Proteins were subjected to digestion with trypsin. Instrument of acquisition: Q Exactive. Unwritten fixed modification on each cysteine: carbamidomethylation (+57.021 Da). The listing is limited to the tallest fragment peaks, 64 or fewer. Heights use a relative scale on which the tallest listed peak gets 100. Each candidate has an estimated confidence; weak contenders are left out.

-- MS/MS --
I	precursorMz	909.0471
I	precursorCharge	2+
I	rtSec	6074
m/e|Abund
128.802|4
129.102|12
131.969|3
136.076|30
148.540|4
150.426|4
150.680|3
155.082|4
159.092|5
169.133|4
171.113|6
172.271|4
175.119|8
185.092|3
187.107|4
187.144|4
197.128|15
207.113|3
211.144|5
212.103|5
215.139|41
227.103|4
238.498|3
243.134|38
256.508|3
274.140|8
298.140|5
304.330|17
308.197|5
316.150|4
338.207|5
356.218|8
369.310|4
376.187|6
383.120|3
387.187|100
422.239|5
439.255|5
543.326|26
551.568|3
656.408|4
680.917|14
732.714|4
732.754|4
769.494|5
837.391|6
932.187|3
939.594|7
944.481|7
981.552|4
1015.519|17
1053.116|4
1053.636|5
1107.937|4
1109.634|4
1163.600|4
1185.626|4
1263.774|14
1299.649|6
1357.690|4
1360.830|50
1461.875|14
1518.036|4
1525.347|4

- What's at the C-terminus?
  R, arginine.

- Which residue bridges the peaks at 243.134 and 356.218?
  The gap comes to 113.084. The residue that fits is leucine or isoleucine (L/I), residue mass 113.084.

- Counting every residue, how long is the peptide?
  Number of residues: 17.

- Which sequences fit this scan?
  ELITPPLNGLILPGITR
Confidence: 99%

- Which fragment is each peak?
  175.119 y1, 215.139 a2, 243.134 b2, 308.197 int. PPL, 338.207 b3-H2O, 356.218 b3, 422.239 int. PPLN, 439.255 b4-H2O, 543.326 y5, 656.408 y6, 680.917 y13^2+, 769.494 y7, 939.594 y9, 1053.636 y10, 1263.774 y12, 1360.830 y13, 1461.875 y14

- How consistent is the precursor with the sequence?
  Error in ppm: -1.4 (calculated m/z 909.0484).

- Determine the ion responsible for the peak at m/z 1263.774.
  Ion: y12. m/z: 1263.774. Corresponds to the last 12 residues (PLNGLILPGITR), charge 1+.

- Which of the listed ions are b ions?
  b2 and b3.